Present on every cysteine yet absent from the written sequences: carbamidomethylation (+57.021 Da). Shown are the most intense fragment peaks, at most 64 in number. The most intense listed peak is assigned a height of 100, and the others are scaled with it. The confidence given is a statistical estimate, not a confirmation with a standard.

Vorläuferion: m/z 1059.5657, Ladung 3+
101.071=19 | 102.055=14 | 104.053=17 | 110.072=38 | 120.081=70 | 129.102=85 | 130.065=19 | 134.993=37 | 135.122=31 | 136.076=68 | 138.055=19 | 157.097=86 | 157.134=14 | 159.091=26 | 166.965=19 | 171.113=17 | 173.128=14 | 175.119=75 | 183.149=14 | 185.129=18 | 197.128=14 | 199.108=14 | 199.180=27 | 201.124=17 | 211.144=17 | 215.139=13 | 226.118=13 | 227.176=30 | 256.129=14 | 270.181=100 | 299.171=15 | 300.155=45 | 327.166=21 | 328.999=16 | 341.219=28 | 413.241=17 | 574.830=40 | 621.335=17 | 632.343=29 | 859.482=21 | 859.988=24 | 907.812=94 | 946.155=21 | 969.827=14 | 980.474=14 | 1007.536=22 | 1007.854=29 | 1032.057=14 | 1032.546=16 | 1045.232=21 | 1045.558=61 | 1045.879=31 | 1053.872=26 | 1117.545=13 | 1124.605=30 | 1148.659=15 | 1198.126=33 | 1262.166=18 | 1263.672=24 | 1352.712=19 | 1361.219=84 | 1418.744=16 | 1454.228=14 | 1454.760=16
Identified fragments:
y1 +R	175.119
y10	1148.659
y10^2	574.830
y11 +D	1263.672
y11^2	632.343
y15^2	859.482
y18^2 +ETD	1032.057
y20^2 +GK	1124.605
y21^2 +F	1198.126
y23^2 +GA	1262.166
y25^2 +PT	1361.219
y26^2 +D	1418.744
y26^3	946.155
y27^2 +A	1454.228
y27^3	969.827
b1 +[+43.0058]-L	157.097
b2 +L	270.181
b3 +A	341.219
y25-NH3^2	1352.712
a1	129.102
precursor-NH3^3	1053.872
internal-LA-CO	157.134
internal-PT-CO	171.113
internal-SL-CO	173.128
internal-LA	185.129
internal-PT	199.108
internal-LL-CO	199.180
internal-SL	201.124
internal-LL	227.176
internal-PTG	256.129
internal-LAD	300.155
internal-PTGA	327.166
immonium E	102.055
immonium F	120.081
y15^2 13C	859.988
Top hit: [+43.0058]-LLADPTGAFGKETDLLLDDSLVSIFGNRR [0.90]
Molecular formula: C140H226N38O46
Calculated monoisotopic mass: 3175.6513 Da
Error: +7.5 ppm
Protein: Peroxiredoxin-5, mitochondrial (PRDX5, P30044)
Location: 149-177
Measured neutral mass: 3175.675 Da

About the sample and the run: The sample was obtained from Homo sapiens. Proteins were proteolysed with trypsin. Fragmentation | HCD.